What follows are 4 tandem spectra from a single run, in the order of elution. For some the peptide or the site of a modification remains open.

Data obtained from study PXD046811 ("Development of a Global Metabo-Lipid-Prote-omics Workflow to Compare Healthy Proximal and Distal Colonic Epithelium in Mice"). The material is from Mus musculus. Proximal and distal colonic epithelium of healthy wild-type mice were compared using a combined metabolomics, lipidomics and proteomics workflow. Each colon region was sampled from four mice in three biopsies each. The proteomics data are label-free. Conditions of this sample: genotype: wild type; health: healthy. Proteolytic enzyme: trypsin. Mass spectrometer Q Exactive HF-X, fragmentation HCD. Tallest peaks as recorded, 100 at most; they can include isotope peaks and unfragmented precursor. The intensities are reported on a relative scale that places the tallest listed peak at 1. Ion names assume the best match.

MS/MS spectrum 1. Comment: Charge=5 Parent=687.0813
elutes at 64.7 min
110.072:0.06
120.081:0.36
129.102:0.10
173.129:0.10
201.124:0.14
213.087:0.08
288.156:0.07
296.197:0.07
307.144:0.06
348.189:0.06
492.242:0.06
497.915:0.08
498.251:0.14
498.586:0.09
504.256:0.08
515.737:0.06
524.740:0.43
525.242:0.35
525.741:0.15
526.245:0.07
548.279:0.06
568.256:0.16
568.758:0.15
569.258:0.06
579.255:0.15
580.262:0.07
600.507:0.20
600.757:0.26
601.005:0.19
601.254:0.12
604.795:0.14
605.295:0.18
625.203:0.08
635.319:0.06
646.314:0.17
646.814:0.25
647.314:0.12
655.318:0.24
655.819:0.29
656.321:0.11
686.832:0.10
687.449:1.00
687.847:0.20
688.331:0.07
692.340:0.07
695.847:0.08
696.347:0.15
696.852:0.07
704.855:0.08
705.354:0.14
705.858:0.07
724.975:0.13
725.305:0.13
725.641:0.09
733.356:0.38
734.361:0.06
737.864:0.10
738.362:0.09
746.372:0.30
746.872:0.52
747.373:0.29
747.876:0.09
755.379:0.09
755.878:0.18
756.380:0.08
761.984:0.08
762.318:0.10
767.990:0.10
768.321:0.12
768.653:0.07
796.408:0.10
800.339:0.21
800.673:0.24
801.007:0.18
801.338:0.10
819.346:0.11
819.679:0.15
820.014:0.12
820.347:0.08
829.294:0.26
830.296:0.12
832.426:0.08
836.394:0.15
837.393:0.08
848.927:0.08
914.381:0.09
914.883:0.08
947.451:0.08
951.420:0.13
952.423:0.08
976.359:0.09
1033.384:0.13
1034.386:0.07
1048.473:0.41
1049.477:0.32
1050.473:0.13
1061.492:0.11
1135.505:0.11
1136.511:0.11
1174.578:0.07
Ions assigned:
y2 +C[Carbamidomethyl]K 307.144
y5 +SLQ 635.319
y15++ 914.381
y18+++ +GC[Carbamidomethyl]K 724.975
y19+++ +E 767.990
y20+++ +P 800.339
y21+++ +G 819.346
b5 625.203
b7 +FG 829.294
b8 +F 976.359
b9 +G 1033.384
y1-H2O 129.102
imm(H) 110.072
imm(F) 120.081
y18+++ isotope 725.305
y18+++ 2nd isotope 725.641
y19+++ isotope 768.321
y19+++ 2nd isotope 768.653
y20+++ isotope 800.673
y20+++ 2nd isotope 801.007
y20+++ 3rd isotope 801.338
y21+++ isotope 819.679
y21+++ 2nd isotope 820.014
y21+++ 3rd isotope 820.347
b7 isotope 830.296
y15++ isotope 914.883
b9 isotope 1034.386
Likeliest peptide: C[Pyro-carbamidomethyl]ETNHFGFGPEGC[Carbamidomethyl]KPC[Carbamidomethyl]DC[Carbamidomethyl]HHEGSLSLQC[Carbamidomethyl]K
Confidence in the match: 0.70

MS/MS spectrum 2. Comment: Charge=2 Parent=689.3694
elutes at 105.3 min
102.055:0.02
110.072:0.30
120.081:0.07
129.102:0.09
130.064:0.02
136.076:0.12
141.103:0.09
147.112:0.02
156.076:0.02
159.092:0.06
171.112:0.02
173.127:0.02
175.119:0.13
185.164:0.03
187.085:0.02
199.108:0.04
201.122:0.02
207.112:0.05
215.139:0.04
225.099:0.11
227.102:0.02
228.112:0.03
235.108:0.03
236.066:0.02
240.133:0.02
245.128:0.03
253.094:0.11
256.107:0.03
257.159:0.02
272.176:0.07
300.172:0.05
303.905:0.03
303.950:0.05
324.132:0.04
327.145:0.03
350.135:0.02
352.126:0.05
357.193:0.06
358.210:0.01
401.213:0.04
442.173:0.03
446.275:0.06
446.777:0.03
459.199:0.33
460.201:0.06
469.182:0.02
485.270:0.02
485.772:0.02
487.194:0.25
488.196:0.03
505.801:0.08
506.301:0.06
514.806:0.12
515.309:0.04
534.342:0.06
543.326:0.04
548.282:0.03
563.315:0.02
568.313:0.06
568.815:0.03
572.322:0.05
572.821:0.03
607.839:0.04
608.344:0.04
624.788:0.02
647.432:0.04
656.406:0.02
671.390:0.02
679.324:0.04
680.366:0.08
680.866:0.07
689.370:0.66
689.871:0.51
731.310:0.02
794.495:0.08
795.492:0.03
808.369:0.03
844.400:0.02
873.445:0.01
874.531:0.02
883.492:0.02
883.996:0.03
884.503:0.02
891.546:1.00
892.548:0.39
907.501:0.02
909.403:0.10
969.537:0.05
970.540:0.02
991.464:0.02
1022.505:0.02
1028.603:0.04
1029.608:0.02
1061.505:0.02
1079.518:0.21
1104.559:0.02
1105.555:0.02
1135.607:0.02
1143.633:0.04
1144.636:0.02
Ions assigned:
y1 +R 175.119
y4 +FLV 534.342
y5 +I 647.432
y6 +F 794.495
y7 +P 891.546
y7++ 446.275
y8 +H 1028.603
y8++ 514.806
y9 +D 1143.633
y9++ 572.322
y10++ +A 607.839
b2 +YA 235.108
b3 +D 350.135
b4 +H 487.194
b6 +PF 731.310
b7 +I 844.400
b8 +F 991.464
b9 +L 1104.559
y2-NH3 257.159
y7-NH3 874.531
y9-H2O++ 563.315
b4-H2O 469.182
a2 207.112
a4 459.199
p-H2O++ 680.366
p++ 689.370
internal DH-CO 225.099
internal PF 245.128
internal DH 253.094
internal ADH 324.132
imm(H) 110.072
imm(F) 120.081
imm(Y) 136.076
y7++ isotope 446.777
a4 isotope 460.201
b4 isotope 488.196
y8++ isotope 515.309
y9++ isotope 572.821
y10++ isotope 608.344
p-H2O++ isotope 680.866
p++ isotope 689.871
y6 isotope 795.492
y7 isotope 892.548
y8 isotope 1029.608
b9 isotope 1105.555
y9 isotope 1144.636
Likeliest peptide: YADHPFIFLVR
Confidence in the match: 0.99

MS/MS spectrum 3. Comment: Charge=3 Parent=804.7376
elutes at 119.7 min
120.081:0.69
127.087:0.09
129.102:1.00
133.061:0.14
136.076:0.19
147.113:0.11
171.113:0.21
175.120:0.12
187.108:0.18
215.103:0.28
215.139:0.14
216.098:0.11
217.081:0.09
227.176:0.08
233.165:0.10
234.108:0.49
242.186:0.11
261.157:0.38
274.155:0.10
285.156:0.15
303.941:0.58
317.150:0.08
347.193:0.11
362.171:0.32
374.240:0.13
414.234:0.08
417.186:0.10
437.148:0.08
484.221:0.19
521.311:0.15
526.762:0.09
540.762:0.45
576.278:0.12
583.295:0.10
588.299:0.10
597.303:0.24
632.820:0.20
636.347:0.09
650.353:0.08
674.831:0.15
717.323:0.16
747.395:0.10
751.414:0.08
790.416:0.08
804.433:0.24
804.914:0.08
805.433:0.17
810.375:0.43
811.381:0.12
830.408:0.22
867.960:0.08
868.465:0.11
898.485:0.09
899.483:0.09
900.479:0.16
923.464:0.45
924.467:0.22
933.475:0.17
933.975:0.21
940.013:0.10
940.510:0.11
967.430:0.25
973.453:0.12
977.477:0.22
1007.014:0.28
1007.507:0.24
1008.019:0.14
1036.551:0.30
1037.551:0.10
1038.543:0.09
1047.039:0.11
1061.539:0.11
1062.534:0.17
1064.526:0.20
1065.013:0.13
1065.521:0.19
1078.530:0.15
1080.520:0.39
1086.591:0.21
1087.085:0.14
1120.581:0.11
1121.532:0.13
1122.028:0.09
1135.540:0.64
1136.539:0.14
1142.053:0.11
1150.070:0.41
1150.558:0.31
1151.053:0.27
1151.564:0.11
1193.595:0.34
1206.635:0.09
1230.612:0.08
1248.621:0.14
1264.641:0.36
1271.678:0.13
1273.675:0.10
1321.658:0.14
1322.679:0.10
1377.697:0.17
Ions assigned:
y1 +K 147.113
y2 +N 261.157
y3 +I 374.240
y4 +F 521.311
y5 +E 650.353
y6 +C[Carbamidomethyl] 810.375
y7 +L 923.464
y8 +I 1036.551
y10 +GI 1206.635
y11 +D 1321.658
y15++ 867.960
y16++ +M 933.475
y17++ +F 1007.014
y18++ +N[Deamidated] 1064.526
y19++ +N 1121.532
y20++ +G 1150.070
b2 +IG 171.113
b3 +N 285.156
y1-H2O 129.102
internal DGLK 414.234
internal C[Carbamidomethyl]EF 437.148
imm(F) 120.081
y6 isotope 811.381
y15++ isotope 868.465
y7 isotope 924.467
y16++ isotope 933.975
y17++ isotope 1007.507
y8 isotope 1037.551
y19++ isotope 1122.028
Likeliest peptide: IGNN[Deamidated]FMDGLKDGIILC[Carbamidomethyl]EFINK
Confidence in the match: 0.98

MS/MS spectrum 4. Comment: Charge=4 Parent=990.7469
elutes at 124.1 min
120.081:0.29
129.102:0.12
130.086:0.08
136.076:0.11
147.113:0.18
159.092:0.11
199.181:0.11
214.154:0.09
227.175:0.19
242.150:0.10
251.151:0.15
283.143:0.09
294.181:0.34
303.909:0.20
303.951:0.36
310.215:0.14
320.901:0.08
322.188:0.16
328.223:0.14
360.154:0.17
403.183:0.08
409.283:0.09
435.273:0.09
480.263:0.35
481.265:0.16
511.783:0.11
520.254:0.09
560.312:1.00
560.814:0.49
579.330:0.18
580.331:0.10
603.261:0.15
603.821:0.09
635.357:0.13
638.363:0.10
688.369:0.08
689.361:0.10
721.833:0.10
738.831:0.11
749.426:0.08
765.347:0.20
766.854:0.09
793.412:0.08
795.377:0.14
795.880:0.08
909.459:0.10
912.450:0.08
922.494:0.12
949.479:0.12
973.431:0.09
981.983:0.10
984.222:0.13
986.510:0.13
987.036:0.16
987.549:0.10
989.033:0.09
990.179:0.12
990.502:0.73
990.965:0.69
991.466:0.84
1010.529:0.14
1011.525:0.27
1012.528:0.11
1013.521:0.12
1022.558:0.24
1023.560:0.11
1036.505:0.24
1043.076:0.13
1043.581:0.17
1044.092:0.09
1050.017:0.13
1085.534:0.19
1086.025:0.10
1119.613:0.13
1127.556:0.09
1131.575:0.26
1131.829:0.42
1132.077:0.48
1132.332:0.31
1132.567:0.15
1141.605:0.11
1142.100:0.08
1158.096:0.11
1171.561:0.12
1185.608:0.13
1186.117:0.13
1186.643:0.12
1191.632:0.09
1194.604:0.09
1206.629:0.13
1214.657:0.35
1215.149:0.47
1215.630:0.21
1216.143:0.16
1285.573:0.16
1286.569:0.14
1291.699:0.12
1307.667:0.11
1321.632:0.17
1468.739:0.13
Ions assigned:
y1 +K 147.113
y2 +F 294.181
y3 +W 480.263
y4 +V 579.330
y6 +GI 749.426
y7 +C[Carbamidomethyl] 909.459
y8 +T 1010.529
y10 +DC[Carbamidomethyl] 1285.573
y12++ +PF 765.347
b2 +LH 251.151
b3 +A 322.188
b4 +L 435.273
b6 +AE 635.357
b8 +GT 793.412
b10 +FA 1011.525
b18++ 922.494
b20++ +QI 1043.076
b23++ +NDN 1214.657
y1-H2O 129.102
y1-NH3 130.086
b14-H2O++ 688.369
internal PFD 360.154
imm(F) 120.081
imm(W) 159.092
y3 isotope 481.265
y4 isotope 580.331
b10 isotope 1012.528
b20++ isotope 1043.581
b20++ 2nd isotope 1044.092
b23++ isotope 1215.149
y10 isotope 1286.569
Likeliest peptide: LHALAEGTFAPLTALSHLQINDNPFDC[Carbamidomethyl]TC[Carbamidomethyl]GIVWFK selected as M+3
Confidence in the match: 0.85
Close rivals: LHALAEGTFAPLTALSHLQIN[Deamidated]DNPFDC[Carbamidomethyl]TC[Carbamidomethyl]GIVWFK selected as M+2 - 0.05